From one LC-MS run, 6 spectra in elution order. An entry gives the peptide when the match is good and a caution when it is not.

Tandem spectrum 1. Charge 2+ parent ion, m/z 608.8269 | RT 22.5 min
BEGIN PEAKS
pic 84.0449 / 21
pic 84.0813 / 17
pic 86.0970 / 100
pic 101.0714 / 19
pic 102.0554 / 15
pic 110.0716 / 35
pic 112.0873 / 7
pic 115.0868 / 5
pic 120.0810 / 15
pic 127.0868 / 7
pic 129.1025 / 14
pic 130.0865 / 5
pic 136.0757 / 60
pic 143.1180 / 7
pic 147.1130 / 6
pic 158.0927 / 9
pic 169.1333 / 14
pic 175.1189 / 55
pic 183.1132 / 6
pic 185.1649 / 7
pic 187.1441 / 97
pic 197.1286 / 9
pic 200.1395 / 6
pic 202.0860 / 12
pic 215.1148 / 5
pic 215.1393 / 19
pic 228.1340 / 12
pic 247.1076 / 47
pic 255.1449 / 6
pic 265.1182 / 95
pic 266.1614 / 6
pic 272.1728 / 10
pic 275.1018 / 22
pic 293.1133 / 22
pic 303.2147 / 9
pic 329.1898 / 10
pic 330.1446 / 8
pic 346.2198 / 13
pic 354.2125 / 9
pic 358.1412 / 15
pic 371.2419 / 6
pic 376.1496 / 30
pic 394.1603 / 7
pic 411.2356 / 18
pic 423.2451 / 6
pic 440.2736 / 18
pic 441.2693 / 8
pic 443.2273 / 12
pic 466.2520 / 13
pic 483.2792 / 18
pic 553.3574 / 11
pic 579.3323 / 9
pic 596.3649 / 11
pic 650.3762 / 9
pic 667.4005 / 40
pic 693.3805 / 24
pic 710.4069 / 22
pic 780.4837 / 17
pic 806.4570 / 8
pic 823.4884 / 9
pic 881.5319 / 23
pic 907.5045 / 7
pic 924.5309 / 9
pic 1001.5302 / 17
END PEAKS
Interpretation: EYTINLHK[Carbamyl]R (85%)
Explained intensity: 64%
Measured neutral mass: 1215.639 Da
Ions assigned:
m/z 84.0449: immonium E-H2O
m/z 86.0970: immonium L/I
m/z 102.0554: a1
m/z 110.0716: immonium H
m/z 112.0873: immonium R-NH3
m/z 136.0757: immonium Y
m/z 158.0927: y1-NH3
m/z 175.1189: y1
m/z 187.1441: int TI-CO
m/z 197.1286: int TI-H2O
m/z 200.1395: int IN-CO
m/z 215.1393: int TI
m/z 228.1340: int IN
m/z 265.1182: a2
m/z 275.1018: b2-H2O
m/z 293.1133: b2
m/z 329.1898: y2-NH3
m/z 346.2198: y2
m/z 376.1496: b3-H2O
m/z 394.1603: b3
m/z 466.2520: y3-NH3
m/z 483.2792: y3
m/z 579.3323: y4-NH3
m/z 596.3649: y4
m/z 693.3805: y5-NH3
m/z 710.4069: y5
m/z 806.4570: y6-NH3
m/z 823.4884: y6
m/z 907.5045: y7-NH3
m/z 924.5309: y7

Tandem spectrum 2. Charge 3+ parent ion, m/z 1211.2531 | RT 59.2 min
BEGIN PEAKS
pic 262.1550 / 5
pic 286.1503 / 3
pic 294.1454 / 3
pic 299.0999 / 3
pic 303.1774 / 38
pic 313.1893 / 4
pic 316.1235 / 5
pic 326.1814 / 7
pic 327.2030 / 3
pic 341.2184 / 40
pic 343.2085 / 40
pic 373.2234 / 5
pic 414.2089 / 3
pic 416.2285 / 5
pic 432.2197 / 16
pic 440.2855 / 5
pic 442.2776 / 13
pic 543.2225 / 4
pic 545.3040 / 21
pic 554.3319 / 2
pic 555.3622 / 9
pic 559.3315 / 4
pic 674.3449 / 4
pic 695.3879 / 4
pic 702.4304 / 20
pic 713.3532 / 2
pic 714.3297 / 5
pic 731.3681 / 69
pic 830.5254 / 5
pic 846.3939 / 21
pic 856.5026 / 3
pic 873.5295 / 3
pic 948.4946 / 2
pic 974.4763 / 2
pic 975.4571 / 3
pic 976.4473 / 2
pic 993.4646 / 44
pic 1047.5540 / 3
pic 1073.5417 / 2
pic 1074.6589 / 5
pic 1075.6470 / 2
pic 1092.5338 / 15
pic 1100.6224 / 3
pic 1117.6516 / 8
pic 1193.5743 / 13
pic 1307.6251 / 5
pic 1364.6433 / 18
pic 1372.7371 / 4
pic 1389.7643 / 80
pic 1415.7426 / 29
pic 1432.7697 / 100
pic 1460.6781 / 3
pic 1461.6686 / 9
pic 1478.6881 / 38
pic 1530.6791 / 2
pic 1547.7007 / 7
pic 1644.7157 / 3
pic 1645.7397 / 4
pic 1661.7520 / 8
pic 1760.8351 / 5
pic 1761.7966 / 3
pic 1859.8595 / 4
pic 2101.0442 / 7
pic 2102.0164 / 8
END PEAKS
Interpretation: ETGRSRGFGFVTMTNEAEMNEAIAALDGQSLNGR as its M+2 isotope (55%)
Measured neutral mass: 3630.737 Da (M+2 peak)
Ions assigned:
m/z 674.3449: y6
m/z 713.3532: y7-H2O
m/z 731.3681: y7
m/z 846.3939: y8
m/z 1859.8595: y18

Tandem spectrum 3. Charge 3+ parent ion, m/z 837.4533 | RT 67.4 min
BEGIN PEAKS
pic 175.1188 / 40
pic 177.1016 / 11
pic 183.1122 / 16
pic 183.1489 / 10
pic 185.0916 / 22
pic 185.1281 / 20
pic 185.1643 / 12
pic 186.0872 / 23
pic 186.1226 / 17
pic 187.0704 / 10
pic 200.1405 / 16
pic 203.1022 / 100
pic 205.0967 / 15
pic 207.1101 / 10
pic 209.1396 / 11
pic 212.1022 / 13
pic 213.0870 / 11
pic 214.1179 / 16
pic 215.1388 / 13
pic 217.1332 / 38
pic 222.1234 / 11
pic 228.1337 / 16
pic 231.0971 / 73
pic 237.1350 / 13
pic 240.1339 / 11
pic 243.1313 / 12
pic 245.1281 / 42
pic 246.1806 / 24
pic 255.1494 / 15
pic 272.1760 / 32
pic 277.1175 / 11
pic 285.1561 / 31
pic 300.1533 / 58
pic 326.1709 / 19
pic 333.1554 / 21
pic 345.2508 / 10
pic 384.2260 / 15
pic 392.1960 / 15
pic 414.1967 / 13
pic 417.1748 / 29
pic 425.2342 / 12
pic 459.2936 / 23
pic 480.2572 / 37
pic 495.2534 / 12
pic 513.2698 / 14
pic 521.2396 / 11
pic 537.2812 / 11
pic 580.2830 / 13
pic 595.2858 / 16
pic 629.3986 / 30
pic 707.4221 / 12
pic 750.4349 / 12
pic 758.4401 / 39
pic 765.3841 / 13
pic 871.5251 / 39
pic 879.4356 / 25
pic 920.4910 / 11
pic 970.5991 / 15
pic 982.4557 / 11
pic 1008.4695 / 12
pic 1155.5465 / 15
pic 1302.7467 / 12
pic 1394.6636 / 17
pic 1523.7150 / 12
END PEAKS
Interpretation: TEWLDGK[Carbamyl]HVVFGQVIEGLNVVK (40%)
Measured neutral mass: 2509.338 Da
Ions assigned:
m/z 203.1022: a2
m/z 213.0870: b2-H2O
m/z 231.0971: b2
m/z 246.1806: y2
m/z 285.1561: int GQV
m/z 300.1533: int IEG
m/z 333.1554: int FGQ
m/z 345.2508: y3
m/z 384.2260: int GLNV
m/z 414.1967: int EGLN
m/z 417.1748: b3
m/z 459.2936: y4
m/z 629.3986: y6
m/z 758.4401: y7
m/z 871.5251: y8
m/z 970.5991: y9
m/z 1302.7467: y12
m/z 1394.6636: b12-H2O
m/z 1523.7150: b13-NH3

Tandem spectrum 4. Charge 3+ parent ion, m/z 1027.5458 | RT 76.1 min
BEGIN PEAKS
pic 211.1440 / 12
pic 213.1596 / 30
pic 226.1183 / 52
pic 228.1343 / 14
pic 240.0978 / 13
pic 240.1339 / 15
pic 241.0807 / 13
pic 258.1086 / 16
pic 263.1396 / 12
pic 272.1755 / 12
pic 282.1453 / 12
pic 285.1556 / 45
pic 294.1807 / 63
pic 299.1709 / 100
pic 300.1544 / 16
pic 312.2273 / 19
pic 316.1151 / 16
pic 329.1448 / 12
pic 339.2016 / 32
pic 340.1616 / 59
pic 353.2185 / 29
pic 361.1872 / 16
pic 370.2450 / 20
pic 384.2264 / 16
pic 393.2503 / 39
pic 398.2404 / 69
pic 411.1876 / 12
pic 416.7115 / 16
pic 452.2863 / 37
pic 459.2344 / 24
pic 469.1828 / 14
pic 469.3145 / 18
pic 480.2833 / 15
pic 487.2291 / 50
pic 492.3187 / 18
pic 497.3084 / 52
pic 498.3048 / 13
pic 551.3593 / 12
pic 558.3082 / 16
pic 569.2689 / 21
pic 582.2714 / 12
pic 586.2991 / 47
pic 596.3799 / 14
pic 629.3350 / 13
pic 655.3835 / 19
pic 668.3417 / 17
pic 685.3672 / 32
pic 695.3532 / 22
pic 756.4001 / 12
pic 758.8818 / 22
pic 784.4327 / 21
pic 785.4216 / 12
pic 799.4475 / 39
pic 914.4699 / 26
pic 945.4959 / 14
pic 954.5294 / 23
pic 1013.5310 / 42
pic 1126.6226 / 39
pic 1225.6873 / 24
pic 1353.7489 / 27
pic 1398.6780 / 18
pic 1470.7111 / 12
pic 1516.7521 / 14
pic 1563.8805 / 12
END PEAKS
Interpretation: HAMEIIHLLTDQNPIQVIVDAVVNSGPR as its M+1 isotope (85%)
Explained intensity: 30%
Measured neutral mass: 3079.616 Da (M+1 peak)
Ions assigned:
m/z 272.1755: y2
m/z 312.2273: int VIV
m/z 339.2016: int PIQ
m/z 340.1616: int QNP
m/z 384.2264: int AVVN
m/z 416.7115: b7^2
m/z 469.1828: b4
m/z 582.2714: b5
m/z 629.3350: y6
m/z 695.3532: b6
m/z 758.8818: b13^2
m/z 799.4475: y8
m/z 914.4699: y9
m/z 945.4959: b8
m/z 1013.5310: y10
m/z 1126.6226: y11
m/z 1225.6873: y12
m/z 1353.7489: y13
m/z 1516.7521: b13
m/z 1563.8805: y15

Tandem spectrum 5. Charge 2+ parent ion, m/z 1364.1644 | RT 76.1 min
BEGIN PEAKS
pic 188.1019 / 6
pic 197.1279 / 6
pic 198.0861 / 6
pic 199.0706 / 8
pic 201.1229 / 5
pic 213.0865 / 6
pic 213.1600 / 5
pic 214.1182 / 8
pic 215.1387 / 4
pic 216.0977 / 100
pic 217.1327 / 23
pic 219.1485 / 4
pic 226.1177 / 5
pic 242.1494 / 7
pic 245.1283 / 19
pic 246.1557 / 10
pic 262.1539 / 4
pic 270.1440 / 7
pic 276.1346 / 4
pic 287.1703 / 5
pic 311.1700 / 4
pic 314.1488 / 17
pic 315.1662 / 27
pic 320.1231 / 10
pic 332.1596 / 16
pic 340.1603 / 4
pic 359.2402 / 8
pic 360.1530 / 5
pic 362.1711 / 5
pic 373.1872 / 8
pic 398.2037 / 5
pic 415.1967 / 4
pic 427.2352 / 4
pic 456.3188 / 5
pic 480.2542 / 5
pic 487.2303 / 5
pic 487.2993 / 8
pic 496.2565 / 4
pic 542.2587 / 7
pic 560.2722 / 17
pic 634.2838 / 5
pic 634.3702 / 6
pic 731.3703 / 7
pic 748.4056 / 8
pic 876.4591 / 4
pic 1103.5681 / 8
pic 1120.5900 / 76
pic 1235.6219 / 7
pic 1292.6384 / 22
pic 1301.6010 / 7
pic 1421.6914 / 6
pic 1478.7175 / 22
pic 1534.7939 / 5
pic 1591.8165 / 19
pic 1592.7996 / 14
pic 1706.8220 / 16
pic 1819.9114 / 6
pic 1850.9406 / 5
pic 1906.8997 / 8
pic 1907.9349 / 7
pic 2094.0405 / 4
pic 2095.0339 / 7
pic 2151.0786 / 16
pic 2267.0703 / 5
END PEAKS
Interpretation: TNVFDPFSLDLWD[Carbamidomethyl]PFQNFQLAR (75%)
Measured neutral mass: 2726.314 Da
Ions assigned:
m/z 188.1019: a2
m/z 198.0861: b2-H2O
m/z 199.0706: b2-NH3
m/z 201.1229: int SL
m/z 213.0865: int DP
m/z 214.1182: int NV
m/z 216.0977: b2
m/z 217.1327: int PF-CO
m/z 242.1494: int QL
m/z 245.1283: int PF
m/z 246.1557: y2
m/z 276.1346: int FQ
m/z 287.1703: a3
m/z 314.1488: int PFS-H2O
m/z 315.1662: b3
m/z 332.1596: int PFS
m/z 359.2402: y3
m/z 360.1530: int FDP
m/z 362.1711: int VFD
m/z 373.1872: int PFQ
m/z 415.1967: int DLW
m/z 487.2303: int PFQN
m/z 487.2993: y4
m/z 560.2722: int PFSLD
m/z 634.3702: y5
m/z 748.4056: y6
m/z 1103.5681: y9-NH3
m/z 1120.5900: y9
m/z 1292.6384: y10
m/z 1478.7175: y11
m/z 1706.8220: y13
m/z 1819.9114: y14
m/z 2151.0786: y17

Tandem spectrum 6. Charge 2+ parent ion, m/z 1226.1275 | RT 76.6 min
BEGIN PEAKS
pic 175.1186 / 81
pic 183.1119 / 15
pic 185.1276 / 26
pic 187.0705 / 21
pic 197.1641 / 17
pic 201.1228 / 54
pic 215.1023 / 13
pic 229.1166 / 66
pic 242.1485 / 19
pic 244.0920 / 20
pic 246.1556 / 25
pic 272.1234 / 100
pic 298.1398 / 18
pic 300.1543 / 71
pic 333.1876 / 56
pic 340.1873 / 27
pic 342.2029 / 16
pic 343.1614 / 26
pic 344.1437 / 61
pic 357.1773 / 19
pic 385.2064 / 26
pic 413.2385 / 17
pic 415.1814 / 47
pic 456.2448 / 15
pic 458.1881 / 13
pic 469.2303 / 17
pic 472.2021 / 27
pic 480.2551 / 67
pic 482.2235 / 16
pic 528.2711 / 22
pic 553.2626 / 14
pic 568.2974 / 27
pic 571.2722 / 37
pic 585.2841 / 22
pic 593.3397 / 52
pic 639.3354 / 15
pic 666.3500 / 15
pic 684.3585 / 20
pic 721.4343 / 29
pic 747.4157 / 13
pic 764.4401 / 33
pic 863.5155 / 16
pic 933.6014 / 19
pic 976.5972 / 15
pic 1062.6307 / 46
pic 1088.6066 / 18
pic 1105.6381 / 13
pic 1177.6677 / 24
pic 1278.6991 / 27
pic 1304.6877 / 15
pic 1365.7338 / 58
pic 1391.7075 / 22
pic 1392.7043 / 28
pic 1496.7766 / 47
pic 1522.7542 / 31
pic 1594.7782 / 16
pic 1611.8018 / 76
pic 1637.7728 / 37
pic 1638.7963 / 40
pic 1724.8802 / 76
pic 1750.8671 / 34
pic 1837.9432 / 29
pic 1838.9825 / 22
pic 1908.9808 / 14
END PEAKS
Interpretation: none found
Measured neutral mass: 2450.240 Da

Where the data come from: The sample was digested using trypsin. Fragmentation: HCD.